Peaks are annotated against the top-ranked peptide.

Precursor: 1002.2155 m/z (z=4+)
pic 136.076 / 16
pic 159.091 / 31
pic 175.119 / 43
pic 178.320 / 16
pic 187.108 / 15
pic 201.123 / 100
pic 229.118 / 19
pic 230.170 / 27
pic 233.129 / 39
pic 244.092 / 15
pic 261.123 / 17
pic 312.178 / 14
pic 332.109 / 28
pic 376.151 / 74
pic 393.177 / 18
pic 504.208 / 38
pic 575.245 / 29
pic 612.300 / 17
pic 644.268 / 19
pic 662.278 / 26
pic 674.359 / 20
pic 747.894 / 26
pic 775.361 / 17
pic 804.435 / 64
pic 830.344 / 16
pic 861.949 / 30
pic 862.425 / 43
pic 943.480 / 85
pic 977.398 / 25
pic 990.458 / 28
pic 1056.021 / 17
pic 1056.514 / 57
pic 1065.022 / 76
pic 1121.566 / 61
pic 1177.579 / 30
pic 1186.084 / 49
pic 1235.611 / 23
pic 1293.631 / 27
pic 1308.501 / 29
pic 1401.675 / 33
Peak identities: 175.119 y1; 312.178 y2; 612.300 y4; 775.361 y5; 990.458 y7; 674.359 y8^2+; 747.894 y9^2+; 804.435 y10^2+; 861.949 y11^2+; 943.480 y12^2+; 1065.022 y14^2+; 1121.566 y15^2+; 1186.084 y16^2+; 1235.611 y17^2+; 862.425 y18^3+; 229.118 b2; 1056.021 y14-H2O^2+; 1056.514 y14-NH3^2+; 1177.579 y16-NH3^2+; 201.123 a2; 233.129 int PY-CO; 244.092 int DQ; 261.123 int PY; 332.109 int SED; 376.151 int PYD; 504.208 int PYDQ; 575.245 int PYDQA; 662.278 int PYDQAS; 136.076 imm Y; 159.091 imm W; 230.170 whole tag
Candidates:
1) DLPYDQASWESEDVEIQDYDLFK[TMT6plex]QSYWNHR (99%)
Formula: C178[13C]4H254N43[15N]O59; Monoisotopic mass: 4004.8332 Da; Share of listed intensity explained: 85%; From protein: Chromodomain-helicase-DNA-binding protein 4 (CHD4, Q14839); Position in protein: 646-675; Protein's organism: Homo sapiens

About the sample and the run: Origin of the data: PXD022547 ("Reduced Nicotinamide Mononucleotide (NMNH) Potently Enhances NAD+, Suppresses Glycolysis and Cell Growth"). The material is from Homo sapiens. Experimental condition: material: cultured cells. The digestion used trypsin. The measurements used Orbitrap Fusion Lumos as the mass spectrometer and HCD for fragmentation.